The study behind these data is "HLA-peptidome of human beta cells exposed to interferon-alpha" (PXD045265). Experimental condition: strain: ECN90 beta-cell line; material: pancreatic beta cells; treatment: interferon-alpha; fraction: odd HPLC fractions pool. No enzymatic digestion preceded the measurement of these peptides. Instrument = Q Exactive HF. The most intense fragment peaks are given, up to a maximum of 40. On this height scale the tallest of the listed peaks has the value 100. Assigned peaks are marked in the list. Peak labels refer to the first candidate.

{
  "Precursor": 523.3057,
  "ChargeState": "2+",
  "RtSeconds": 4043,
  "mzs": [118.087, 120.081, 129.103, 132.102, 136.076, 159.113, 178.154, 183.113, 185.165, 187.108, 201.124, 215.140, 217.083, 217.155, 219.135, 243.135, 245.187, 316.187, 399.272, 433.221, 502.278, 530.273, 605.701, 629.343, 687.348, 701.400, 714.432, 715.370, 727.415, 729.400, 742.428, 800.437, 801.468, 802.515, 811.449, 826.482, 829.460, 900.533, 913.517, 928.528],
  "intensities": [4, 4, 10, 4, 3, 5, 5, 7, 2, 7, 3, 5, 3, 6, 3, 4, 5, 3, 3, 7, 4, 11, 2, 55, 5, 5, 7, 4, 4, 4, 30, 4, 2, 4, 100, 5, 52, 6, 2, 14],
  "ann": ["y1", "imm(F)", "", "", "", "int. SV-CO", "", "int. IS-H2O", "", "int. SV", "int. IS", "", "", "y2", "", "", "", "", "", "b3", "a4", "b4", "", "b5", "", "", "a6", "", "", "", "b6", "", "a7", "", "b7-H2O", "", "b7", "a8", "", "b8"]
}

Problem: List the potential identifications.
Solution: REFPVISVV
Match confidence: 0.99

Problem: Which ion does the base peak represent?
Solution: m/z 811.449 corresponds to b7-H2O, i.e. the first 7 residues (REFPVIS), charge 1+ after loss of water.

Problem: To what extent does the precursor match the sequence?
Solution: The calculated m/z comes out at 523.3057, for an error of +0.1 ppm.

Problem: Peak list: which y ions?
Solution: y1 and y2.